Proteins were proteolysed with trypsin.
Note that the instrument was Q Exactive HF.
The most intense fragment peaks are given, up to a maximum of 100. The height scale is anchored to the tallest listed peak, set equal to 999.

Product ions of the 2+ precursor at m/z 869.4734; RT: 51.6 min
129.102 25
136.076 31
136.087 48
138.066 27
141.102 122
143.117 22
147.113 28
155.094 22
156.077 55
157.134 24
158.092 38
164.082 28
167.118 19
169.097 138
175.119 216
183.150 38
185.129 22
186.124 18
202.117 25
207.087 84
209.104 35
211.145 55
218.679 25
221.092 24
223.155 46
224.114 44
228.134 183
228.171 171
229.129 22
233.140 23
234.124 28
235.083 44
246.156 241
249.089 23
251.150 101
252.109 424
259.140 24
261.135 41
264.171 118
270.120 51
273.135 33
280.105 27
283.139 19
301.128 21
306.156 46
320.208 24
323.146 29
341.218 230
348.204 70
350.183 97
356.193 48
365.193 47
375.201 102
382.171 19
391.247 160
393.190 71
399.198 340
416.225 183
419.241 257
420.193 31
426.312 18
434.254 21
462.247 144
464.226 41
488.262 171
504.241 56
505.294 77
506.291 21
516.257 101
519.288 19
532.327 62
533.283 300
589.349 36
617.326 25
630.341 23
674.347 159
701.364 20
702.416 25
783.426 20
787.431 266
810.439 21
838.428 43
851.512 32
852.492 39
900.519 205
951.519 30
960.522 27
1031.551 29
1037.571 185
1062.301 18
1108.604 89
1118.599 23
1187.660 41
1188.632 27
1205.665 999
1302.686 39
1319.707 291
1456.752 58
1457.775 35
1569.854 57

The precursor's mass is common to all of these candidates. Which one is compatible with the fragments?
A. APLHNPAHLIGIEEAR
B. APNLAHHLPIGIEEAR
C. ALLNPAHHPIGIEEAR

(A)
The b and y ions that match come to 22 for A, 11 for B and 9 for C.

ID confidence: 99%
Annotated peaks: 141.102 a2; 158.092 y1-NH3; 169.097 b2; 175.119 y1; 183.150 internal PL-CO; 209.104 internal AH; 211.145 internal PL; 223.155 internal LH-CO; 224.114 internal HN-CO; 229.129 y2-NH3; 246.156 y2; 251.150 internal LH; 252.109 internal HN; 264.171 b3-H2O; 283.139 internal NPA; 306.156 internal PAH; 348.204 internal PLH; 365.193 internal LHN; 375.201 y3; 391.247 a4; 419.241 b4; 462.247 internal PLHN; 504.241 y4; 516.257 b5-NH3; 519.288 y9++; 532.327 internal PAHLI; 533.283 b5; 589.349 internal PAHLIG; 617.326 y5; 630.341 b6; 674.347 y6; 701.364 b7; 787.431 y7; 810.439 a8; 838.428 b8; 900.519 y8; 951.519 b9; 1037.571 y9; 1108.604 y10; 1187.660 y11-H2O; 1188.632 y11-NH3; 1205.665 y11; 1302.686 y12-NH3; 1319.707 y12; 1456.752 y13; 1569.854 y14